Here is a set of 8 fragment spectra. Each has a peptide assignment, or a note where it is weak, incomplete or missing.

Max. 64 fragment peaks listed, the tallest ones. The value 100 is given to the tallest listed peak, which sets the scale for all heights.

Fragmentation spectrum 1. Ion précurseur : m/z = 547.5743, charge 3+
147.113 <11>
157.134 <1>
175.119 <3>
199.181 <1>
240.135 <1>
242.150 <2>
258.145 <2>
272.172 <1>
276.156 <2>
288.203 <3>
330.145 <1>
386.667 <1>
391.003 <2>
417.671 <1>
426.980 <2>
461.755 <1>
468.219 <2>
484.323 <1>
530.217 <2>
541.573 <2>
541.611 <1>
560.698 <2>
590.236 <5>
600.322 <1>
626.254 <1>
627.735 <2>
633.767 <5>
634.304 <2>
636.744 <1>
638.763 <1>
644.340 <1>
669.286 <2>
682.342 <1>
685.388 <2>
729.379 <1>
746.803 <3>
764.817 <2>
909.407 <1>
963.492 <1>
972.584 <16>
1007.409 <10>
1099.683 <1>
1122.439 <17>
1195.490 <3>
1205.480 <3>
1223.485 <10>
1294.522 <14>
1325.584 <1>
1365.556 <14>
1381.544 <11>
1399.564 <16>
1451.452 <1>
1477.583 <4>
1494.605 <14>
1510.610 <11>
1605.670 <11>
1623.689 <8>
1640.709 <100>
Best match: LQGQLEQGDDTAAEK and a calcium ion in place of two protons (+37.947 Da), position not fixed by the fragments (90%)
Species: Mus musculus
What each peak is: y1 = 147.113 | b2 = 242.150 | y2-H2O = 258.145 | y2 = 276.156 | parent-H2O+++ = 541.573 | y6 = 634.304 | b9 = 1007.409 | b10 = 1122.439 | a11 = 1195.490 | b11-H2O = 1205.480 | b11 = 1223.485 | b12 = 1294.522 | b13 = 1365.556 | y13-H2O = 1381.544 | y13 = 1399.564 | b14-NH3 = 1477.583 | b14 = 1494.605 | y14-NH3 = 1510.610 | parent = 1640.709

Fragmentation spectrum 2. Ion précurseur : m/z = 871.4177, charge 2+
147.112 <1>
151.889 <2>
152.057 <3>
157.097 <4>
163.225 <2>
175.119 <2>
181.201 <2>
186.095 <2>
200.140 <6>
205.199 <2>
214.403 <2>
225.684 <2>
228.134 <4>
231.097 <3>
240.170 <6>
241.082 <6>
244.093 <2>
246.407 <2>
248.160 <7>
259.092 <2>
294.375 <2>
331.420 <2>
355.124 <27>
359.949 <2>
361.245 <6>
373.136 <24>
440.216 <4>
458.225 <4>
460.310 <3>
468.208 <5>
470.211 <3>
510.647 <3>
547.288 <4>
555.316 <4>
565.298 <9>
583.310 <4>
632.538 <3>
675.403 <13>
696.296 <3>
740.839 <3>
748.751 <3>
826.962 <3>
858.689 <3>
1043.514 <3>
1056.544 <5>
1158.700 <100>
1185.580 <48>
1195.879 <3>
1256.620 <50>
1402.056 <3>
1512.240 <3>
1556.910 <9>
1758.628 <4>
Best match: EENLAEW(diox)YSQVITK (90%)
Theoretical neutral mass: 1740.8206 Da
Mass error: +0.1 ppm
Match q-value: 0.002
Species: Mus musculus
What each peak is: y1 = 147.112 | internal-NL-CO = 200.140 | internal-NL = 228.134 | a2 = 231.097 | b2-H2O = 241.082 | internal-EN = 244.093 | y2 = 248.160 | b2 = 259.092 | b3-H2O = 355.124 | y3 = 361.245 | b3 = 373.136 | y4 = 460.310 | b4-H2O = 468.208 | y6 = 675.403 | y8 = 1056.544 | y9 = 1185.580 | y10 = 1256.620

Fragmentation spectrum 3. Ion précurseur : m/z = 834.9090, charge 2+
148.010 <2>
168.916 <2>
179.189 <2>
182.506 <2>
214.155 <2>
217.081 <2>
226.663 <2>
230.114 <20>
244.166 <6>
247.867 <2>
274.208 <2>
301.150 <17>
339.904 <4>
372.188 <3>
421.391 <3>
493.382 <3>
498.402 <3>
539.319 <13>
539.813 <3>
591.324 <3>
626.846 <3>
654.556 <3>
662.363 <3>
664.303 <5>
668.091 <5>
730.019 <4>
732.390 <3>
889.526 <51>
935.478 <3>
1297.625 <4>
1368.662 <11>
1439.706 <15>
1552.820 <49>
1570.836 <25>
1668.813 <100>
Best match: TQAAGPSS(ph)PPRPPTPK (80%); alternatively TQAAGPS(ph)SPPRPPTPK (5%)
The fragments leave the site open.
Species: Mus musculus
What each peak is (first sequence): b2 = 230.114 | y2 = 244.166 | b3 = 301.150 | b4 = 372.188 | y5 = 539.319 | y8 = 889.526 | y12 = 1297.625 | y13 = 1368.662 | y14 = 1439.706 | parent = 1668.813

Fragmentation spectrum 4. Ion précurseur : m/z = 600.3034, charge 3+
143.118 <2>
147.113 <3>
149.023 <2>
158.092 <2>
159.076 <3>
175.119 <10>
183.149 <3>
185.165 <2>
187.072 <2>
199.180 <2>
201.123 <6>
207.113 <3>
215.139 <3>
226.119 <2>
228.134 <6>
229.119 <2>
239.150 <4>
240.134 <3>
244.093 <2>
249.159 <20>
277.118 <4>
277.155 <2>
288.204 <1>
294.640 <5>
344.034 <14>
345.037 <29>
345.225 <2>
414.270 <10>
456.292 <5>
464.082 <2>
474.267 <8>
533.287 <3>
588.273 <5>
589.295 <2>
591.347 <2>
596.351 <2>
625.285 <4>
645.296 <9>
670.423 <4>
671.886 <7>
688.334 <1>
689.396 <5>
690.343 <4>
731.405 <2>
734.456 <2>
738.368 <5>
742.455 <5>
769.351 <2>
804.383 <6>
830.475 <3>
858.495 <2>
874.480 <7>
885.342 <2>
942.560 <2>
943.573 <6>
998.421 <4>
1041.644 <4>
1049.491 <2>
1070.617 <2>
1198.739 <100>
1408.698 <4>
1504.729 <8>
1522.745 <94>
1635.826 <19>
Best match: YINENLIINTDELGR with a sodium ion in place of a proton (+21.982 Da) (unlocalised) (90%)
Species: Mus musculus
What each peak is: y1-NH3 = 158.092 | y1 = 175.119 | a2 = 249.159 | b2 = 277.155 | y3 = 345.225 | y4 = 474.267 | y5 = 589.295 | y6 = 690.343 | b6 = 769.351 | y7 = 804.383 | y12 = 1408.698 | y13-H2O = 1504.729 | y13 = 1522.745 | y14 = 1635.826

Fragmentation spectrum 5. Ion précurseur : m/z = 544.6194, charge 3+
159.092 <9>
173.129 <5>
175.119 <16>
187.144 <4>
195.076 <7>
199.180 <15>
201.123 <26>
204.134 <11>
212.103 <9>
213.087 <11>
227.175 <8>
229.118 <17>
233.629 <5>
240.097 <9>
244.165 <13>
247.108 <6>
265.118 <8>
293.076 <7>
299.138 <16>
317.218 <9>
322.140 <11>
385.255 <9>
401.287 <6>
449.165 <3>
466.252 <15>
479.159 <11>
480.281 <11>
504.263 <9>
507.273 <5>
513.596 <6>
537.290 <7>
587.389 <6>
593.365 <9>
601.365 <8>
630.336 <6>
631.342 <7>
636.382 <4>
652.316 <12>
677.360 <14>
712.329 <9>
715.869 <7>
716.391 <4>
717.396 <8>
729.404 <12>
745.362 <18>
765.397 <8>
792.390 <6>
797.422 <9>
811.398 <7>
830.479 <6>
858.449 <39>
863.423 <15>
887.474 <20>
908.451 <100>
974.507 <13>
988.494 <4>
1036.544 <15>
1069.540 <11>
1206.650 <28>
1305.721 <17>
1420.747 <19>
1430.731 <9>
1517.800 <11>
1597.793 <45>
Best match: NPDVGLKPVW(diox)YSPK (85%)
Theoretical neutral mass: 1630.8355 Da
Mass error: +0.5 ppm
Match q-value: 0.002
Species: Mus musculus
What each peak is: immonium W = 159.092 | b2-NH3 = 195.076 | b2 = 212.103 | y2 = 244.165 | a3 = 299.138 | y5 = 712.329 | y6 = 811.398 | y7 = 908.451 | y8 = 1036.544 | y10 = 1206.650 | y11 = 1305.721 | y12 = 1420.747 | y13 = 1517.800

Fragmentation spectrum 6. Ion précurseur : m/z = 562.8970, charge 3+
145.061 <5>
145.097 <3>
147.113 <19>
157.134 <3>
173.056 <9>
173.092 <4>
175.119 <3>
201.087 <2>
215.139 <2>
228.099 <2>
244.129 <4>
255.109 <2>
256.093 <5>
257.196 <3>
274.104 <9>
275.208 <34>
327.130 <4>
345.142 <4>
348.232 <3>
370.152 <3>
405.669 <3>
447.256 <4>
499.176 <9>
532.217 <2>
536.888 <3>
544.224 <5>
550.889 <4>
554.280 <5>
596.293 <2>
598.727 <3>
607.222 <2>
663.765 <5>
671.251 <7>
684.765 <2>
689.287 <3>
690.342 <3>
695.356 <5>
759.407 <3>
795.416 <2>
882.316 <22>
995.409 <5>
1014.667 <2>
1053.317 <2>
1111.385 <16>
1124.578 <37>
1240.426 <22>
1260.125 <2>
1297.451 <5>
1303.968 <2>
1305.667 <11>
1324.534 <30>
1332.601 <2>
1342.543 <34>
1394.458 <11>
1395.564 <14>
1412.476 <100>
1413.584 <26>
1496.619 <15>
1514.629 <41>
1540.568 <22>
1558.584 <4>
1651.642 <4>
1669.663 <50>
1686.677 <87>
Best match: GDTAAALEDDNEGDKK with a calcium ion in place of two protons (+37.947 Da) (unlocalised) (90%)
Species: Mus musculus
What each peak is: a2 = 145.061 | internal-TA-CO = 145.097 | y1 = 147.113 | b2 = 173.056 | internal-TA = 173.092 | internal-DK = 244.129 | b3-H2O = 256.093 | y2-H2O = 257.196 | b3 = 274.104 | y2 = 275.208 | b4-H2O = 327.130 | b4 = 345.142 | y4 = 447.256 | y6 = 690.342 | b9 = 882.316 | b11 = 1111.385 | b12 = 1240.426 | b13 = 1297.451 | y12-H2O = 1324.534 | y12 = 1342.543 | b14-H2O = 1394.458 | y13-H2O = 1395.564 | b14 = 1412.476 | y13 = 1413.584 | y14-H2O = 1496.619 | y14 = 1514.629 | b15 = 1540.568 | parent = 1686.677

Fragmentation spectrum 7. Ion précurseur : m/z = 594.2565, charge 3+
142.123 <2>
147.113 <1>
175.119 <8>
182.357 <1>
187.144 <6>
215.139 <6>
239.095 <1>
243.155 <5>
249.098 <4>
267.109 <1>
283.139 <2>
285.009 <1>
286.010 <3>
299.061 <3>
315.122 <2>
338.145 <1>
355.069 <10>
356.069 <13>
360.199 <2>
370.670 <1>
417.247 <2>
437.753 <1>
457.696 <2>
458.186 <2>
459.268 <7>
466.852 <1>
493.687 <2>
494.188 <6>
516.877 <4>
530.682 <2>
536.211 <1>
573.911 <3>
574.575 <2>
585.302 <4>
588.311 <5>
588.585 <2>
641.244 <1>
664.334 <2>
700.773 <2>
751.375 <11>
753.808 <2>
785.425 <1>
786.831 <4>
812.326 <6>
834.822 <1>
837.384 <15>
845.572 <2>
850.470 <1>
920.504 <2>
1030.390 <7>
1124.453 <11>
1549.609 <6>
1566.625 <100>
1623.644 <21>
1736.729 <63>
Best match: ITPAHDQNDYEVGQR and a calcium ion in place of two protons (+37.947 Da), position not fixed by the fragments (90%)
Species: Mus musculus
What each peak is: y1 = 175.119 | a2 = 187.144 | b2 = 215.139 | y3 = 360.199 | b8++ = 458.186 | y4 = 459.268 | y5 = 588.311 | parent-NH3+++ = 588.585 | y6 = 751.375 | b9 = 1030.390 | y13-NH3 = 1549.609 | y13 = 1566.625

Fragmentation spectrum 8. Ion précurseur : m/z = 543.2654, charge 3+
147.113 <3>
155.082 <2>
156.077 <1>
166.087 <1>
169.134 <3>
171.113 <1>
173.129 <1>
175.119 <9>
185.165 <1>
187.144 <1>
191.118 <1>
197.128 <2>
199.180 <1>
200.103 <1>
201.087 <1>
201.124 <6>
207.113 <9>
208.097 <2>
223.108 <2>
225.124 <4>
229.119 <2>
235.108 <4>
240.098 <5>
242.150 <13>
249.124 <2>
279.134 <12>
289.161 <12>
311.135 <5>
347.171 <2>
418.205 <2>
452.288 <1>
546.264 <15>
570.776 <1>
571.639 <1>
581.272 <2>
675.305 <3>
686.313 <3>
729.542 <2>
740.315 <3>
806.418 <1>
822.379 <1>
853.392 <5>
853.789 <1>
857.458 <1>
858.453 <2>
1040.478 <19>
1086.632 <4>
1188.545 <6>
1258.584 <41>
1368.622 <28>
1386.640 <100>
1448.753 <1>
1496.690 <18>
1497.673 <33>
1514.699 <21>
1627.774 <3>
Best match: unidentified

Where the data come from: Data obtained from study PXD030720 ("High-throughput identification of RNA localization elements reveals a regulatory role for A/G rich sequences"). Species sampled: Mus musculus. The study identifies RNA sequence elements in mouse 3′ UTRs that direct transcripts to neurites, using a massively parallel reporter assay in neuronal cell lines. Proteins binding the identified localization elements were found by pull-down with desthiobiotinylated RNA probes from lysates of differentiated CAD or N2a cells, followed by LC-MS/MS. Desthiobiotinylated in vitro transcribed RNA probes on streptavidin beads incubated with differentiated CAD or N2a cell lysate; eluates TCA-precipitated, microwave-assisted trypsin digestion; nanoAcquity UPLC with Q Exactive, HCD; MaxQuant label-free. The peptides result from digestion with trypsin. Mass spectrometer used: Q Exactive HF. These are deconvoluted peaks, so an ion of higher charge, the precursor included, can appear at its 1+ m/z.